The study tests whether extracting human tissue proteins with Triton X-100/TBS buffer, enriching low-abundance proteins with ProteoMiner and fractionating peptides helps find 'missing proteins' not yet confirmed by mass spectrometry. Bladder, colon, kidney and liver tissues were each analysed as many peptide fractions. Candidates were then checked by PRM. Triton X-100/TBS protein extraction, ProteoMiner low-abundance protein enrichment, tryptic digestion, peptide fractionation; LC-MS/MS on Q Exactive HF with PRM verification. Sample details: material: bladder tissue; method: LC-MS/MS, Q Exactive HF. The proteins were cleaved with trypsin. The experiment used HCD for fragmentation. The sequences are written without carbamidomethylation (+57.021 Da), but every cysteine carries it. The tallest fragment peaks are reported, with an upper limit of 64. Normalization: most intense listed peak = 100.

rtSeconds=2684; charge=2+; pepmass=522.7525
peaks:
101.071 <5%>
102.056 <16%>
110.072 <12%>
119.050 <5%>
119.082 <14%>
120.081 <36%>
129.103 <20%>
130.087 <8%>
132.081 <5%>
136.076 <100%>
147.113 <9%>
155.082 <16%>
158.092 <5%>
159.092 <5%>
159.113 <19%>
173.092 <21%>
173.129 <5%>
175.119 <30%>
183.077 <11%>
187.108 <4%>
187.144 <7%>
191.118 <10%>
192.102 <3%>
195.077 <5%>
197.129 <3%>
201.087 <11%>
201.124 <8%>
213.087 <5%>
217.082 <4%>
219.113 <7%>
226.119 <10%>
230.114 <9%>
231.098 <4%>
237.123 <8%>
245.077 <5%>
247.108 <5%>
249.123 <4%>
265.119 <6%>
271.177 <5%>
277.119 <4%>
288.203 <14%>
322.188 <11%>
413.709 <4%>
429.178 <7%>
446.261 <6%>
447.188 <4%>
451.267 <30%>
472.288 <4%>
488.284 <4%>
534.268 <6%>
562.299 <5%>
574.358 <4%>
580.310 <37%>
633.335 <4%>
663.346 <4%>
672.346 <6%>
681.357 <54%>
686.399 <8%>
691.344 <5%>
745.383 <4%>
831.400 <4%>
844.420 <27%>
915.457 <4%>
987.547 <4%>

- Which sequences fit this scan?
  EAYTEYLR, 0.99

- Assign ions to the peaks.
  102.056 is a_1; 136.076 is imm Y; 158.092 is y_1-NH3; 173.092 is a_2; 175.119 is y_1; 183.077 is b_2-H2O; 201.087 is b_2; 213.087 is TE-H2O internal; 231.098 is TE internal; 237.123 is YT-CO internal; 247.108 is YT-H2O internal; 265.119 is YT internal; 271.177 is y_2-NH3; 288.203 is y_2; 413.709 is y_6-H2O++; 447.188 is b_4-H2O; 451.267 is y_3; 562.299 is y_4-H2O; 580.310 is y_4; 663.346 is y_5-H2O; 681.357 is y_5; 844.420 is y_6; 915.457 is y_7

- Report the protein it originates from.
  VPS9 domain-containing protein 1 (VPS9D1, Q9Y2B5), residues 34 to 41.

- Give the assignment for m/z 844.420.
  At m/z 844.420 the ion is y_6, which denotes the last 6 residues (YTEYLR), charge 1+.

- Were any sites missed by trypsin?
  No.